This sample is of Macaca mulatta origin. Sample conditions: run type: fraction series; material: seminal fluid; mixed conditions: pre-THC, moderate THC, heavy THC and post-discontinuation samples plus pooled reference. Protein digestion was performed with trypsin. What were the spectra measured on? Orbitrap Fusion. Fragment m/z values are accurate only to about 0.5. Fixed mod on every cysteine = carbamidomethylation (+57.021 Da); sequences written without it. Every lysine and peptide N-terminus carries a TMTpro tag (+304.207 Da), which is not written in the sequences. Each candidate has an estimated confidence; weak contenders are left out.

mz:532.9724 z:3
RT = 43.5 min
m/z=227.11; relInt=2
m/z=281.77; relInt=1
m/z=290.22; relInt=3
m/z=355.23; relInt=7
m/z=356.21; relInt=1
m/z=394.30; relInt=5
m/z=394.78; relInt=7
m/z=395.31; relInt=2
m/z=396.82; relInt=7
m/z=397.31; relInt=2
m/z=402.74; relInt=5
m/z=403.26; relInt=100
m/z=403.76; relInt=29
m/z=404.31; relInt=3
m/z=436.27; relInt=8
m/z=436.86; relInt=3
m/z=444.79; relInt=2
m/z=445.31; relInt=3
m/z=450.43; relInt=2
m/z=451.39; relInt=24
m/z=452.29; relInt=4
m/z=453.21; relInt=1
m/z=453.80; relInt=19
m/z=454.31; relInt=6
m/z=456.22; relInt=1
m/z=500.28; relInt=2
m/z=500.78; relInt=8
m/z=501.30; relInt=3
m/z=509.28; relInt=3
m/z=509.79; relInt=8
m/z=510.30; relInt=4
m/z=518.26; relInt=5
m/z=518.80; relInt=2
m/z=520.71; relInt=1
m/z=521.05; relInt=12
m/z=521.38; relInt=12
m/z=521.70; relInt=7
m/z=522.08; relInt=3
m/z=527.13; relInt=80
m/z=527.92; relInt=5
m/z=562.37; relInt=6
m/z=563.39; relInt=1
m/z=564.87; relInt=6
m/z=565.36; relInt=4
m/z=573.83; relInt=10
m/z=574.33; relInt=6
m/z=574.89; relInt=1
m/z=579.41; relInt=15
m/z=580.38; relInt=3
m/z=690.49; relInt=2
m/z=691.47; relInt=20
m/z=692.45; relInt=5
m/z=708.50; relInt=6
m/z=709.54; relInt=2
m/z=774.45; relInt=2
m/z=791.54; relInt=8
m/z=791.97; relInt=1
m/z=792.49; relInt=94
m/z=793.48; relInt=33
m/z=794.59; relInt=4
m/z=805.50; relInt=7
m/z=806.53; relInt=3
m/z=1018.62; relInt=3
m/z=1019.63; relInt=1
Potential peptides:
  ASVETPEQK | confident
Calculated mass: 1595.9016 Da | Explained intensity: 73% | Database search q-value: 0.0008
Annotation: y2++ = 290.22 | b5++ = 396.82 | y4++ = 403.26 | b6-H2O++ = 436.27 | y1+ = 451.39 | y1+ isotope = 452.29 | y5++ = 453.80 | b7-H2O++ = 500.78 | y6++ = 518.26 | prec-H2O+++ = 527.13 | b8-H2O++ = 564.87 | b8++ = 573.83 | y2+ = 579.41 | y2+ isotope = 580.38 | b4+ = 691.47 | b4+ isotope = 692.45 | y3+ = 708.50 | y3+ isotope = 709.54 | b5-H2O+ = 774.45 | b5+ = 792.49 | b5+ isotope = 793.48 | y4+ = 805.50 | y4+ isotope = 806.53 | b7+ = 1018.62 | b7+ isotope = 1019.63